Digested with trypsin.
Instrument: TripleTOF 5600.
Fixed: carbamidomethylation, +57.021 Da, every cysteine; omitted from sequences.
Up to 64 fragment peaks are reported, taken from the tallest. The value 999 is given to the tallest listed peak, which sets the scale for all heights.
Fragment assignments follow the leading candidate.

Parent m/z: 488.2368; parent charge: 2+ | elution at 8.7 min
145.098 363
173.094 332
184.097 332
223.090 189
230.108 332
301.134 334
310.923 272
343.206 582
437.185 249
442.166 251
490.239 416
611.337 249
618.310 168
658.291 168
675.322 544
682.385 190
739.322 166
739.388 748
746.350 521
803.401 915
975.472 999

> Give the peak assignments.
[(975.472, "parent"), (803.401, "y8"), (739.388, "y8-CH4SO"), (343.206, "y3"), (675.322, "y6"), (746.350, "y7"), (490.239, "y4"), (145.098, "a2"), (301.134, "y5-NH3++"), (173.094, "b2"), (230.108, "b3"), (618.310, "y5"), (658.291, "y6-NH3")]

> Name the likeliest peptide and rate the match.
- TAGAGQM(+15.99)PAR | confident, 99%

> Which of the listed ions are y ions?
y3, y4, y5, y6, y7 and y8.

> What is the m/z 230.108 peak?
The signal at m/z 230.108 is annotated b3: the first 3 residues (TAG), charge 1+.

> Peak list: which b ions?
b2 and b3.

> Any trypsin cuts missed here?
Missed cleavages: none.